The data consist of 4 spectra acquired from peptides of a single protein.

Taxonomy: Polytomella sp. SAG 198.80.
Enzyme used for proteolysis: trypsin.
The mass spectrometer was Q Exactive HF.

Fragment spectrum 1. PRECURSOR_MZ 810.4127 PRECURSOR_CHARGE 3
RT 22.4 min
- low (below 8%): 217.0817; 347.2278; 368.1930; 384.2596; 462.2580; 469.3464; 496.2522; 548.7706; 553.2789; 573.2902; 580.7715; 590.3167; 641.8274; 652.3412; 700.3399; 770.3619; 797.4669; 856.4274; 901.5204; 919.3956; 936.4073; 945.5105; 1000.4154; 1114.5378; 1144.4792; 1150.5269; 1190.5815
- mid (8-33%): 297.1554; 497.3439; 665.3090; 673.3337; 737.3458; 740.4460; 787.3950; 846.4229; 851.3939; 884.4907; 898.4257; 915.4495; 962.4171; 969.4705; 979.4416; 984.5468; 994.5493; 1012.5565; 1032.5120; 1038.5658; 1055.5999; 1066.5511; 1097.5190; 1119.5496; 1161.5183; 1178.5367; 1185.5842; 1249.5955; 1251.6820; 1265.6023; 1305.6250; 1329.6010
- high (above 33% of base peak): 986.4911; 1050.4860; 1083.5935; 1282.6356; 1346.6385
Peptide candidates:
1. KVGVIGWGSQAPAQAQNM(+15.99)QDSLK	firm
Assignments: 1083.5935 [b11], 1050.4860 [y9], 1346.6385 [y12], 1282.6356 [y12-CH4SO], 986.4911 [y9-CH4SO], 851.3939 [y7], 1249.5955 [y11], 979.4416 [y8], 787.3950 [y7-CH4SO], 1012.5565 [b10], 1161.5183 [y10-NH3], 962.4171 [y8-NH3], 740.4460 [b7], 1055.5999 [a11], 915.4495 [y8-CH4SO], 1329.6010 [y12-NH3], 1251.6820 [b13], 1066.5511 [b11-NH3], 884.4907 [b9], 737.3458 [y6], 665.3090 [y12-NH3²⁺], 1178.5367 [y10], 297.1554 [internal-QAP], 994.5493 [b10-H2O], 1185.5842 [y11-CH4SO], 497.3439 [b5], 590.3167 [y5], 462.2580 [y4], 797.4669 [b8], 368.1930 [internal-QAPA], 496.2522 [internal-PAQAQ], 469.3464 [a5], 384.2596 [b4], 580.7715 [y10-H2O²⁺], 347.2278 [y3], 700.3399 [y13-H2O²⁺], 573.2902 [y5-NH3]

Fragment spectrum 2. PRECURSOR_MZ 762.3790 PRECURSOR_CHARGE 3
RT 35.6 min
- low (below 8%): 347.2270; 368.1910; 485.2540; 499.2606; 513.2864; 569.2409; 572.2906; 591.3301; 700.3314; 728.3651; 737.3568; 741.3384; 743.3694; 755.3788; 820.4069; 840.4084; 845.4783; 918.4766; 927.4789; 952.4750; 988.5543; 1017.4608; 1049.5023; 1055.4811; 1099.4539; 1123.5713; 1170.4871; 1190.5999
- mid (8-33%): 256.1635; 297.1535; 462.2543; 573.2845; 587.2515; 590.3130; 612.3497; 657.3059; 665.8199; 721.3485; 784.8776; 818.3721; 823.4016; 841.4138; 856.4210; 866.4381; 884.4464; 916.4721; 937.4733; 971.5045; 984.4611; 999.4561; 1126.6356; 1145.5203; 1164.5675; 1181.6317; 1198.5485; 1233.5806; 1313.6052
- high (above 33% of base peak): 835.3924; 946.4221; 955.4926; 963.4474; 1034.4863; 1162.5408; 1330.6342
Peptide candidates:
1. VGVIGWGSQAPAQAQNMQDSLK	firm
Assignments: 1034.4863 [y9], 1330.6342 [y12], 835.3924 [y7], 955.4926 [b10], 946.4221 [y8-NH3], 963.4474 [y8], 1162.5408 [y10], 1145.5203 [y10-NH3], 1233.5806 [y11], 721.3485 [y6], 1313.6052 [y12-NH3], 590.3130 [y5], 937.4733 [b10-H2O], 818.3721 [y7-NH3], 665.8199 [y12²⁺], 884.4464 [b9], 297.1535 [internal-QAP], 657.3059 [y12-NH3²⁺], 866.4381 [b9-H2O], 573.2845 [y5-NH3], 462.2543 [y4], 256.1635 [b3], 612.3497 [b6], 1017.4608 [y9-NH3], 1123.5713 [b12], 347.2270 [y3], 368.1910 [internal-QAPA]

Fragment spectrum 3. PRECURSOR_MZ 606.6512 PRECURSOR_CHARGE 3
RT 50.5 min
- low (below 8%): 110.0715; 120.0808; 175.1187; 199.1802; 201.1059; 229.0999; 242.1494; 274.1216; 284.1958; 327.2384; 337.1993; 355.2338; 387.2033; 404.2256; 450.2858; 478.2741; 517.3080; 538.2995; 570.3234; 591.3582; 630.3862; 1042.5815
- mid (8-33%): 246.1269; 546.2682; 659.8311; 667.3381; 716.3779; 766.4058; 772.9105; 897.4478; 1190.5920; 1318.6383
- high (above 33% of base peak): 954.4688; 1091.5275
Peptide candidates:
1. C(+57.02)ILLGAVHGMVESLYR	firm
Assignments: 954.4688 [y8], 1091.5275 [y9], 546.2682 [y9²⁺], 246.1269 [a2], 897.4478 [y7], 1190.5920 [y10], 766.4058 [y6], 772.9105 [y14²⁺], 667.3381 [y5], 716.3779 [y13²⁺], 659.8311 [y12²⁺], 538.2995 [y4], 274.1216 [b2], 387.2033 [b3], 110.0715 [immonium H], 175.1187 [y1], 242.1494 [internal-LGA], 355.2338 [internal-LLGA], 284.1958 [internal-LLG]

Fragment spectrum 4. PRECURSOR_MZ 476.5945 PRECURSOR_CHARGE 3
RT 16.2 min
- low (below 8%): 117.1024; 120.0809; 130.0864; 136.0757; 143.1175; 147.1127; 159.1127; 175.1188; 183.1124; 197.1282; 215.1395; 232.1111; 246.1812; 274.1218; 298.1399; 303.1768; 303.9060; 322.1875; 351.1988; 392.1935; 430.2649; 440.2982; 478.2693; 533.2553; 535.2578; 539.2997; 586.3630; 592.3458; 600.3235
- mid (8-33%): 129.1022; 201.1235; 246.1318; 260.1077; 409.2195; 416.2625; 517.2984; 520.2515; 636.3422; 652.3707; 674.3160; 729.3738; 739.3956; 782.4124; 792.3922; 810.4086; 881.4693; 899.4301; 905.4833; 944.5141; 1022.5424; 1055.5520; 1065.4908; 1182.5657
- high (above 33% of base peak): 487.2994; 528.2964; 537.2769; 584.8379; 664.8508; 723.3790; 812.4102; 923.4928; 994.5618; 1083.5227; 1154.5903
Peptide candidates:
1. VC(+57.02)IGLRPDSPSVK	firm
Assignments: 664.8508 [y12²⁺], 584.8379 [y11²⁺], 528.2964 [y10²⁺], 729.3738 [y7], 517.2984 [y5], 129.1022 [y1-H2O], 260.1077 [b2], 147.1127 [y1], 130.0864 [y1-NH3], 430.2649 [y4], 232.1111 [a2], 246.1812 [y2], 440.2982 [internal-IGLR]

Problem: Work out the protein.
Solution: Acetohydroxy-acid reductoisomerase (PPAR00522_LOCUS1196, A0A7S0UNF4, Polytomella parva).

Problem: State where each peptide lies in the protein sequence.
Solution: KVGVIGWGSQAPAQAQNMQDSLK (90-112), VGVIGWGSQAPAQAQNMQDSLK (91-112), VCIGLRPDSPSVK (120-132), CILLGAVHGMVESLYR (284-299).

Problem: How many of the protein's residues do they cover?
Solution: The peptides include 52 of the 560 residues of the protein (9%).